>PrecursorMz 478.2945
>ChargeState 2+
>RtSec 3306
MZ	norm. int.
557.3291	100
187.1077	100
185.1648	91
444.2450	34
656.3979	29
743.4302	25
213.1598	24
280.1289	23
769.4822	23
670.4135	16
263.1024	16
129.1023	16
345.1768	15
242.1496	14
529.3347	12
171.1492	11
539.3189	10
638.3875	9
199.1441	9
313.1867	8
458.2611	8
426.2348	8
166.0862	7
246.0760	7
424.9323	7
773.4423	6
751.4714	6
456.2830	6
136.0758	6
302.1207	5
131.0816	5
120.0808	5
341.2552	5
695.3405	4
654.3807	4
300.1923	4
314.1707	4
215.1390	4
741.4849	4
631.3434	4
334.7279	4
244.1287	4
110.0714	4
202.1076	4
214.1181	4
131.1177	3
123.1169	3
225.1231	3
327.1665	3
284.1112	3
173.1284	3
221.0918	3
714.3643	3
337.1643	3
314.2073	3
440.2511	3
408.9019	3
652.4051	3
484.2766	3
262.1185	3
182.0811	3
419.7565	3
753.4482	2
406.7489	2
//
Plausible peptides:
  VITDKVIPA: 98%
Molecular formula: C44H78N10O13
Monoisotopic mass: 954.5750 Da
Share of listed intensity explained: 68%
Cleavages seen: 5 of 8
Protein: Plasminogen (PLG, P00747)
Location: 676-684
Taxon: Homo sapiens
Peak labels: 187.11 = y2; 300.19 = y3; 743.43 = y7; 213.16 = b2; 314.21 = b3; 557.33 = b5; 656.40 = b6; 769.48 = b7; 419.76 = y8-H2O 2+; 539.32 = b5-H2O; 638.39 = b6-H2O; 751.47 = b7-H2O; 185.16 = a2; 529.33 = a5; 741.48 = a7; 215.14 = int. IT; 244.13 = int. DK; 327.17 = int. TDK-H2O; 341.26 = int. KVI; 345.18 = int. TDK; 444.25 = int. TDKV; 456.28 = int. DKVI; 458.26 = int. ITDK

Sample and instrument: The sample originates from Homo sapiens. Protease: none. Setup: Orbitrap Fusion Lumos, HCD.